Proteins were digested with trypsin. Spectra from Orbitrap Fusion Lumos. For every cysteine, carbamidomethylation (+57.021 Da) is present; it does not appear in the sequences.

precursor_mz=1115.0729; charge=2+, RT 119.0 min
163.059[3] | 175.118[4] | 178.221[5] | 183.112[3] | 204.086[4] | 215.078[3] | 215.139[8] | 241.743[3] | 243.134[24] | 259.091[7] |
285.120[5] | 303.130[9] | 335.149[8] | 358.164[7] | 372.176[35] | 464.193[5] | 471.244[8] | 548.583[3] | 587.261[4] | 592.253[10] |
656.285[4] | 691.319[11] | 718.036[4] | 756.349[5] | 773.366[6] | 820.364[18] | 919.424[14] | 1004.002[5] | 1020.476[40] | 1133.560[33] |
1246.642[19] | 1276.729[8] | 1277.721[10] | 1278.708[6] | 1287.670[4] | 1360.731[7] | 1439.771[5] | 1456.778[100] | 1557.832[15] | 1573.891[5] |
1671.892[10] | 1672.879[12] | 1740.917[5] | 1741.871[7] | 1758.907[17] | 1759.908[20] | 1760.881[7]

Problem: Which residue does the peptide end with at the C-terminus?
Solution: Arginine [R].

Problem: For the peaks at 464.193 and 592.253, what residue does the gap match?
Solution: Gap: 128.060 | Match: glutamine (Q) | Residue mass: 128.059

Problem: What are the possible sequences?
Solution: IEEVSNTPLLLTVEVQECR (99%)

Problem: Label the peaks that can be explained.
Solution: 1456.778 y12; 1020.476 y8; 372.176 b3; 1133.560 y9; 243.134 b2; 1759.908 y15 M+1; 1246.642 y10; 820.364 y6; 1758.907 y15; 1557.832 y13; 919.424 y7; 691.319 y5; 592.253 y4; 303.130 internal-SNT; 471.244 b4; 215.139 a2; 335.149 y2; 259.091 internal-EE; 1741.871 y15-NH3; 773.366 b7; 285.120 internal-SNT-H2O; 756.349 b7-NH3; 464.193 y3; 175.118 y1

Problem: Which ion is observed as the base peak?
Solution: Peak at m/z 1456.778, assigned y12: the last 12 residues (PLLLTVEVQECR), charge 1+.

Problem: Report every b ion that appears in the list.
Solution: b2, b3, b4 and b7.

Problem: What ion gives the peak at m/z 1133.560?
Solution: The ion y9 accounts for m/z 1133.560: the last 9 residues (LTVEVQECR), charge 1+.

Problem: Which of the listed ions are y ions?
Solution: y1, y2, y3, y4, y5, y6, y7, y8, y9, y10, y12, y13 and y15.